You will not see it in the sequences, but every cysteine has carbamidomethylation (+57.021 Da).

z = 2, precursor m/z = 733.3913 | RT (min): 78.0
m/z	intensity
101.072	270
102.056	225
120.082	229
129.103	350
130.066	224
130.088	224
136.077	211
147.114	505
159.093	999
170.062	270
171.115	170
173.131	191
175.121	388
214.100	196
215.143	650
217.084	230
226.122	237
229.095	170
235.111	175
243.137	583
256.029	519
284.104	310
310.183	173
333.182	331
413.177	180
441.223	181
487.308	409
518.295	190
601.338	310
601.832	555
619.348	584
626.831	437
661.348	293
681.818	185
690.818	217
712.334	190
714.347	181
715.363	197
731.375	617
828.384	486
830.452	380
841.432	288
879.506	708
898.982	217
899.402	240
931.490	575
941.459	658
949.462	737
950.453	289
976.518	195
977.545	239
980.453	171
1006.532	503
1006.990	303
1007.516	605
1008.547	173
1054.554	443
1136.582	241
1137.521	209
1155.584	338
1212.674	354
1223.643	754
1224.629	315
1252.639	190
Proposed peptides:
1. LESEQFLTELTR | 98%
Mods: none; Elemental formula: C64H104N16O23; Theoretical neutral mass: 1464.7460 Da; Precursor error: +15.0 ppm; Explained intensity: 22%; Backbone bonds with an ion: 5 of 11; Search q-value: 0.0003; Source protein: Signal recognition particle 14 kDa protein (SRP14, P37108); Location: 4-15; Species: Homo sapiens; Neutral mass: 1464.768 Da
Fragment annotation:
101.072	270	imm(Q)
102.056	225	imm(E)
120.082	229	imm(F)
129.103	350	?
130.066	224	?
130.088	224	?
136.077	211	?
147.114	505	?
159.093	999	?
170.062	270	?
171.115	170	?
173.131	191	?
175.121	388	y1
214.100	196	?
215.143	650	a2
217.084	230	?
226.122	237	?
229.095	170	?
235.111	175	?
243.137	583	b2
256.029	519	?
284.104	310	?
310.183	173	?
333.182	331	?
413.177	180	?
441.223	181	?
487.308	409	?
518.295	190	y4
601.338	310	y5-H2O
601.832	555	?
619.348	584	y5
626.831	437	?
661.348	293	?
681.818	185	?
690.818	217	?
712.334	190	?
714.347	181	?
715.363	197	?
731.375	617	?
828.384	486	?
830.452	380	?
841.432	288	?
879.506	708	y7
898.982	217	?
899.402	240	?
931.490	575	?
941.459	658	?
949.462	737	?
950.453	289	?
976.518	195	?
977.545	239	?
980.453	171	?
1006.532	503	?
1006.990	303	?
1007.516	605	?
1008.547	173	?
1054.554	443	?
1136.582	241	?
1137.521	209	?
1155.584	338	?
1212.674	354	?
1223.643	754	y10
1224.629	315	?
1252.639	190	?

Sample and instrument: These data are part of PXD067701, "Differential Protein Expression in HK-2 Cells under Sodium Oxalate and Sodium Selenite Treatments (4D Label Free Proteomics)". Sample from Homo sapiens. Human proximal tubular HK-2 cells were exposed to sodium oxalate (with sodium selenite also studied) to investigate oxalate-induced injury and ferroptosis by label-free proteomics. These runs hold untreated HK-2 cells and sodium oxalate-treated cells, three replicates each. Recorded for this sample: strain: HK-2; material: cells. The protease used was trypsin. The instrument was Q Exactive, and the fragmentation method was HCD.